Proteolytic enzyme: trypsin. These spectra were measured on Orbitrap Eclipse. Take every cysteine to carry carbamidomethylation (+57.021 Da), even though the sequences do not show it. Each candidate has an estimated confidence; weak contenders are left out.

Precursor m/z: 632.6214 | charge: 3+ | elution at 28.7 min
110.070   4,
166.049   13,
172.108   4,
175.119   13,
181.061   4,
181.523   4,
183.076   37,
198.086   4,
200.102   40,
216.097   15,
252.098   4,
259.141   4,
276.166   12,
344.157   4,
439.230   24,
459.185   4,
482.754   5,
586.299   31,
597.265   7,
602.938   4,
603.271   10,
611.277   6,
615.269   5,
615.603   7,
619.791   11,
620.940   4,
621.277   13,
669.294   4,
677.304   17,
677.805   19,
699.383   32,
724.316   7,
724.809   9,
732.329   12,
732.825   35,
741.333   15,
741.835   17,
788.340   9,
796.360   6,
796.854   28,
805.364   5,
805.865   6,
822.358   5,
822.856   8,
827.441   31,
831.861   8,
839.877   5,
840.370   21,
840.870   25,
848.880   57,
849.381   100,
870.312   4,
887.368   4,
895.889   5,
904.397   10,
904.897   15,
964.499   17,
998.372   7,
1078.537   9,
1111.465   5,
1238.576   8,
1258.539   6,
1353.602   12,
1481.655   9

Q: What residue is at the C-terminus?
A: Arginine (R).

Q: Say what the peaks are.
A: 175.12 y1, 276.17 y2, 439.23 y3, 586.30 y4, 699.38 y5, 827.44 y6, 964.50 y7, 482.75 y7²⁺, 1078.54 y8, 1238.58 y9, 619.79 y9²⁺, 1353.60 y10, 677.30 y10²⁺, 1481.66 y11, 741.33 y11²⁺, 805.36 y12²⁺, 848.88 y13²⁺, 200.10 b2, 611.28 y9-NH3²⁺, 732.33 y11-H2O²⁺, 732.83 y11-NH3²⁺, 796.36 y12-H2O²⁺, 796.85 y12-NH3²⁺, 839.88 y13-H2O²⁺, 840.37 y13-NH3²⁺, 904.40 y14-NH3²⁺, 183.08 b2-NH3, 172.11 a2, 259.14 a3, 198.09 QS-H2O internal, 216.10 QS internal, 344.16 QSQ internal, 459.19 SQQD internal, 110.07 immonium H, 677.81 y10²⁺ iso1, 741.84 y11²⁺ iso1, 805.87 y12²⁺ iso1, 840.87 y13-NH3²⁺ iso1, 849.38 y13²⁺ iso1, 904.90 y14-NH3²⁺ iso1

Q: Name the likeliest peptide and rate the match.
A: AQSQQDCNHQLFYTR (99%)

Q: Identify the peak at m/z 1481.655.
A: m/z 1481.655 is identified as y11, representing the last 11 residues (QDCNHQLFYTR), charge 1+.

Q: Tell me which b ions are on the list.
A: b2.

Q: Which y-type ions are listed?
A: y1, y2, y3, y4, y5, y6, y7, y8, y9, y10, y11, y12 and y13.

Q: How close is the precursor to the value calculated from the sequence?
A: By calculation the m/z is 632.6200, which means an error of +2.3 ppm.